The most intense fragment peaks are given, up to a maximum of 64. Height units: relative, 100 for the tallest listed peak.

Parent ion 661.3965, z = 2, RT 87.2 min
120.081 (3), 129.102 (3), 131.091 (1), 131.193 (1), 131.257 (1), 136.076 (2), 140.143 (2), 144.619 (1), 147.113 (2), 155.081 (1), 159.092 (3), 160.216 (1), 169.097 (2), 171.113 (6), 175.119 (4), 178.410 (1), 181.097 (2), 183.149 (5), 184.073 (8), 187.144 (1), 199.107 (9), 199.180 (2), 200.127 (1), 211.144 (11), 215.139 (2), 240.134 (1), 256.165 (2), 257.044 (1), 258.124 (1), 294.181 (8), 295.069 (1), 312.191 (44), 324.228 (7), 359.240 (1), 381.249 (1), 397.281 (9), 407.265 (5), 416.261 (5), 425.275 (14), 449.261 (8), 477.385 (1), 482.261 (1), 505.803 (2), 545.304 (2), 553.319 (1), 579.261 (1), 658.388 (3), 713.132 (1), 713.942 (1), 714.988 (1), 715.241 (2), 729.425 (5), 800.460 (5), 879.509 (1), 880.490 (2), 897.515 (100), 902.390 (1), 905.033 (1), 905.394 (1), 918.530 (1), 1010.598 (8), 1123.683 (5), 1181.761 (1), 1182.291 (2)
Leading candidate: TPLLPAALEGLAR
Confidence in the match: very strong
Chemical formula: C60H104N16O17; Explained intensity: 83%; Backbone bonds with an ion: 10 of 12; Measured neutral mass: 1320.778 Da; Order taken from the database: T1-P2, L11-A12
Marked peaks: 175.119 is y1, 359.240 is y3, 416.261 is y4, 545.304 is y5, 658.388 is y6, 729.425 is y7, 800.460 is y8, 897.515 is y9, 449.261 is y9++, 1010.598 is y10, 505.803 is y10++, 1123.683 is y11, 199.107 is b2, 312.191 is b3, 425.275 is b4, 879.509 is y9-H2O, 880.490 is y9-NH3, 181.097 is b2-H2O, 294.181 is b3-H2O, 407.265 is b4-H2O, 171.113 is a2, 397.281 is a4, 169.097 is int. PA, 183.149 is int. PL-CO, 211.144 is int. PL, 240.134 is int. PAA, 256.165 is int. AAL, 324.228 is int. PLL, 482.261 is int. PAALE

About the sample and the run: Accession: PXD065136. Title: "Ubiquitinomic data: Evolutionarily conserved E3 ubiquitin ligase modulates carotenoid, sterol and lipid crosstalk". Sample organism: Phaffia rhodozyma. Conditions of this sample: strain: CBS 6938; material: cells; time: 12 h culture; extract: K-ε-GG ubiquitin remnant peptide enrichment. The enzyme used for digestion was trypsin. The instrument in this experiment was Q Exactive HF-X; ions were fragmented by HCD.